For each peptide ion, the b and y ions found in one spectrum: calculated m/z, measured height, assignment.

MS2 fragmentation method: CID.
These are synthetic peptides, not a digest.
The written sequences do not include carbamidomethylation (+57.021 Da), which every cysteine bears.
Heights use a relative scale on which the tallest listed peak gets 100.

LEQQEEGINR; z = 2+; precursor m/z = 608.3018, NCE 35
175.119 (2) <y1>
243.134 (19) <b2>
289.162 (50) <y2>
294.659 (1) <y5^2+>
359.180 (1) <y6^2+>
371.193 (18) <b3>
402.246 (12) <y3>
423.209 (1) <y7^2+>
459.267 (74) <y4>
487.239 (100) <y8^2+>
499.251 (15) <b4>
551.760 (8) <y9^2+>
588.310 (59) <y5>
628.294 (20) <b5>
717.353 (52) <y6>
757.336 (19) <b6>
814.358 (5) <b7>
845.411 (48) <y7>
927.442 (23) <b8>
973.470 (35) <y8>
1041.485 (8) <b9>
1102.512 (1) <y9>

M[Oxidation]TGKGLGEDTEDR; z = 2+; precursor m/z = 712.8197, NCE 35
249.090 (10) <b2>
290.146 (14) <y2>
306.112 (2) <b3>
419.188 (2) <y3>
434.207 (7) <b4>
453.205 (1) <b9^2+>
491.228 (4) <b5>
496.220 (1) <y9^2+>
520.236 (46) <y4>
560.267 (8) <y10^2+>
588.778 (27) <y11^2+>
604.312 (12) <b6>
625.764 (1) <b12^2+>
635.263 (20) <y5>
639.302 (6) <y12^2+>
661.334 (2) <b7>
764.306 (9) <y6>
790.376 (6) <b8>
821.327 (62) <y7>
905.403 (28) <b9>
934.411 (20) <y8>
991.433 (100) <y9>
1006.451 (1) <b10>
1119.528 (6) <y10>
1135.494 (11) <b11>
1176.549 (12) <y11>
1250.521 (17) <b12>
1277.597 (1) <y12>

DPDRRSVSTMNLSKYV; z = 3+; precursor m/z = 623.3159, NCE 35
205.126 (1) <y3^2+>
213.087 (1) <b2>
281.150 (26) <y2>
305.184 (1) <y5^2+>
328.114 (4) <b3>
362.205 (2) <y6^2+>
364.178 (2) <b6^2+>
409.245 (11) <y3>
413.712 (4) <b7^2+>
457.228 (9) <b8^2+>
478.250 (13) <y8^2+>
484.215 (11) <b4>
496.277 (7) <y4>
507.752 (53) <b9^2+>
521.766 (5) <y9^2+>
571.300 (7) <y10^2+>
609.361 (5) <y5>
614.816 (43) <y11^2+>
640.316 (10) <b5>
686.836 (20) <b12^2+>
692.866 (1) <y12^2+>
723.404 (9) <y6>
727.348 (1) <b6>
730.352 (44) <b13^2+>
770.917 (17) <y13^2+>
794.399 (100) <b14^2+>
826.417 (5) <b7>
828.430 (21) <y14^2+>
854.444 (3) <y7>
913.449 (25) <b8>
955.492 (2) <y8>
1014.496 (29) <b9>
1042.524 (2) <y9>
1141.592 (1) <y10>
1145.537 (1) <b10>
1259.580 (1) <b11>

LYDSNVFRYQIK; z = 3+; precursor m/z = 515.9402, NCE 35
260.197 (1) <y2>
277.155 (12) <b2>
354.214 (1) <y5^2+>
388.255 (1) <y3>
392.182 (2) <b3>
427.748 (1) <y6^2+>
477.282 (1) <y7^2+>
479.214 (1) <b4>
498.251 (1) <b8^2+>
534.303 (1) <y8^2+>
551.319 (1) <y4>
577.819 (10) <y9^2+>
579.783 (1) <b9^2+>
635.333 (100) <y10^2+>
643.812 (1) <b10^2+>
692.325 (1) <b6>
700.354 (1) <b11^2+>
716.865 (25) <y11^2+>
854.488 (1) <y6>
995.495 (1) <b8>
1286.616 (1) <b10>

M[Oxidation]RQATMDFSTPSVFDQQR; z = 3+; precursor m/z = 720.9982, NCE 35
216.122 (1) <y3^2+>
252.123 (2) <b4^2+>
303.178 (3) <y2>
304.144 (1) <b2>
347.169 (2) <y5^2+>
368.167 (2) <b6^2+>
396.704 (2) <y6^2+>
431.236 (9) <y3>
432.202 (4) <b3>
440.220 (2) <y7^2+>
488.746 (100) <y8^2+>
499.215 (20) <b8^2+>
503.239 (10) <b4>
539.270 (22) <y9^2+>
542.731 (9) <b9^2+>
546.263 (21) <y4>
582.786 (12) <y10^2+>
593.255 (35) <b10^2+>
604.287 (7) <b5>
656.320 (30) <y11^2+>
685.297 (46) <b12^2+>
693.331 (93) <y5>
713.833 (25) <y12^2+>
734.832 (23) <b13^2+>
735.328 (23) <b6>
779.354 (5) <y13^2+>
792.400 (19) <y6>
808.366 (20) <b14^2+>
829.878 (6) <y14^2+>
850.355 (9) <b7>
865.396 (3) <y15^2+>
879.432 (17) <y7>
929.909 (10) <b16^2+>
976.485 (72) <y8>
997.423 (15) <b8>
1007.476 (12) <y17^2+>
1077.532 (7) <y9>
1084.455 (14) <b9>
1164.564 (11) <y10>
1185.503 (43) <b10>
1282.555 (1) <b11>
1311.633 (2) <y11>
1369.588 (1) <b12>
1426.660 (1) <y12>

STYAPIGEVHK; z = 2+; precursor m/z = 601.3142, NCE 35
189.087 (1) <b2>
284.172 (2) <y2>
285.156 (1) <y5^2+>
352.150 (14) <b3>
383.240 (2) <y3>
390.224 (18) <y7^2+>
423.187 (18) <b4>
425.743 (5) <y8^2+>
507.274 (25) <y9^2+>
512.283 (1) <y4>
520.240 (1) <b5>
528.261 (1) <b10^2+>
569.304 (11) <y5>
633.324 (3) <b6>
682.388 (2) <y6>
690.346 (1) <b7>
779.441 (100) <y7>
819.388 (1) <b8>
850.478 (20) <y8>
918.457 (2) <b9>
1013.541 (9) <y9>
1055.516 (7) <b10>
1114.589 (1) <y10>

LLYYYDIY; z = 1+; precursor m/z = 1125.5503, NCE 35
390.239 (2) <b3>
410.192 (1) <y3>
553.302 (6) <b4>
573.255 (2) <y4>
716.365 (6) <b5>
736.319 (8) <y5>
831.392 (38) <b6>
899.382 (14) <y6>
944.476 (100) <b7>
1012.466 (1) <y7>

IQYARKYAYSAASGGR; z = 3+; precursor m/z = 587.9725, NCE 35
175.119 (1) <y1>
224.119 (1) <y5^2+>
232.140 (1) <y2>
242.150 (16) <b2>
259.638 (1) <y6^2+>
289.162 (4) <y3>
303.154 (1) <y7^2+>
316.679 (1) <b5^2+>
376.194 (19) <y4>
384.685 (1) <y8^2+>
405.213 (3) <b3>
447.231 (38) <y5>
476.250 (1) <b4>
497.777 (11) <b8^2+>
501.736 (2) <y10^2+>
518.268 (32) <y6>
565.783 (8) <y11^2+>
579.309 (1) <b9^2+>
605.300 (48) <y7>
622.825 (12) <b10^2+>
632.352 (4) <b5>
643.834 (2) <y12^2+>
658.343 (18) <b11^2+>
679.352 (12) <y13^2+>
693.862 (5) <b12^2+>
737.378 (4) <b13^2+>
760.884 (100) <y14^2+>
768.363 (36) <y8>
794.399 (2) <b15^2+>
824.913 (14) <y15^2+>
839.401 (13) <y9>
923.510 (3) <b7>
994.547 (4) <b8>
1002.464 (3) <y10>
1130.559 (1) <y11>
1157.610 (1) <b9>
1244.642 (1) <b10>
1286.660 (1) <y12>
1315.679 (1) <b11>
1357.697 (1) <y13>
1386.716 (1) <b12>
1473.749 (1) <b13>

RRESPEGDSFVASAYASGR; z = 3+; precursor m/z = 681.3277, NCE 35
221.630 (1) <b3^2+>
232.140 (1) <y2>
265.146 (1) <b4^2+>
277.140 (1) <y5^2+>
312.659 (1) <y6^2+>
313.210 (5) <b2>
313.672 (5) <b5^2+>
319.172 (1) <y3>
356.175 (1) <y7^2+>
378.193 (14) <b6^2+>
390.210 (3) <y4>
406.704 (2) <b7^2+>
441.227 (1) <y9^2+>
442.252 (2) <b3>
464.218 (100) <b8^2+>
507.734 (5) <b9^2+>
529.284 (1) <b4>
553.273 (10) <y5>
558.278 (2) <y11^2+>
581.268 (13) <b10^2+>
624.310 (8) <y6>
626.337 (2) <b5>
630.802 (8) <b11^2+>
644.302 (2) <y13^2+>
666.321 (15) <b12^2+>
709.837 (4) <b13^2+>
711.342 (18) <y7>
745.355 (5) <b14^2+>
755.379 (1) <b6>
757.350 (3) <y15^2+>
782.379 (24) <y8>
800.866 (1) <y16^2+>
812.401 (2) <b7>
826.887 (6) <b15^2+>
862.405 (5) <b16^2+>
865.387 (1) <y17^2+>
881.448 (9) <y9>
905.921 (2) <b17^2+>
927.428 (2) <b8>
934.432 (6) <b18^2+>
943.437 (4) <y18^2+>
1014.460 (1) <b9>
1028.516 (3) <y10>
1115.548 (35) <y11>
1161.528 (1) <b10>
1230.575 (1) <y12>
1260.597 (1) <b11>
1287.596 (4) <y13>
1331.634 (1) <b12>
1416.639 (1) <y14>
1418.666 (1) <b13>
1513.692 (1) <y15>
1600.724 (1) <y16>
1729.766 (1) <y17>

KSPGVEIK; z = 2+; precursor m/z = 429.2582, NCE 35
147.113 (11) <y1>
216.134 (21) <b2>
235.142 (1) <b5^2+>
260.197 (54) <y2>
273.168 (1) <y5^2+>
313.187 (2) <b3>
321.695 (10) <y6^2+>
356.205 (4) <b7^2+>
365.211 (12) <y7^2+>
370.208 (2) <b4>
389.239 (7) <y3>
469.277 (5) <b5>
488.308 (3) <y4>
545.329 (7) <y5>
598.320 (44) <b6>
642.382 (100) <y6>
711.404 (26) <b7>
729.414 (87) <y7>